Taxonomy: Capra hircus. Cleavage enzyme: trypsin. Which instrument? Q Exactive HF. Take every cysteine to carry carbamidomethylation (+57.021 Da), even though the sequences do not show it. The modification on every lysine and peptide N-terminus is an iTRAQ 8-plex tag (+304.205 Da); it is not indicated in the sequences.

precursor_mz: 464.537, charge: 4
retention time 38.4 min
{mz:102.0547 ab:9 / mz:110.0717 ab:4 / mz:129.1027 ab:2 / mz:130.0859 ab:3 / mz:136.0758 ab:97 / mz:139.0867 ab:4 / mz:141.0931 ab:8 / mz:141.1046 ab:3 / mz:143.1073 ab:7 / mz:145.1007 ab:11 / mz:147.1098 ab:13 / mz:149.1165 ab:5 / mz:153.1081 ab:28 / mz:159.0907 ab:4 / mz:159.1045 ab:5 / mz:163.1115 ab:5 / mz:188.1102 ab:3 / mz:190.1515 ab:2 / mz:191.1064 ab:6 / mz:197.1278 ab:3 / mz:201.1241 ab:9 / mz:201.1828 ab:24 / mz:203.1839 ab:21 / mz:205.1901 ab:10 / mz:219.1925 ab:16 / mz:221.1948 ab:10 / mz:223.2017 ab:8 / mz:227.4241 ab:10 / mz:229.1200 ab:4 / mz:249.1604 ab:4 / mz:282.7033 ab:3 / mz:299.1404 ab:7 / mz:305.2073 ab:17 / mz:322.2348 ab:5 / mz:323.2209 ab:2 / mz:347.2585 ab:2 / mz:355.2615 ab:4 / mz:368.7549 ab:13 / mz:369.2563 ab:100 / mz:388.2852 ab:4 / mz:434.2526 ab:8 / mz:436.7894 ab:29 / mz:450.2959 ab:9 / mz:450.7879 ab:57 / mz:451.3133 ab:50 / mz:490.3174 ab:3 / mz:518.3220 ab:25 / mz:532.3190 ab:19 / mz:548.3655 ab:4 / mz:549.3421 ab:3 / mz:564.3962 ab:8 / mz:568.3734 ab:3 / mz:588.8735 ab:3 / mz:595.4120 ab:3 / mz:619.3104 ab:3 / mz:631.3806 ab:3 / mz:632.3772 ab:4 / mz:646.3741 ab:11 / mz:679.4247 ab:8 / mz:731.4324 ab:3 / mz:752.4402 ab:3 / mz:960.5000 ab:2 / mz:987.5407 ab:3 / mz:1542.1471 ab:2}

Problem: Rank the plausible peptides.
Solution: KYYLDLK
Conf.: 0.90

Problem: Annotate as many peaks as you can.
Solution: y1 = 451.3133, y2 = 564.3962, y2²⁺ = 282.7033, y3 = 679.4247, b1²⁺ = 369.2563, b2²⁺ = 450.7879, b3²⁺ = 532.3190, b5²⁺ = 646.3741, immonium Y = 136.0758, whole tag = 305.2073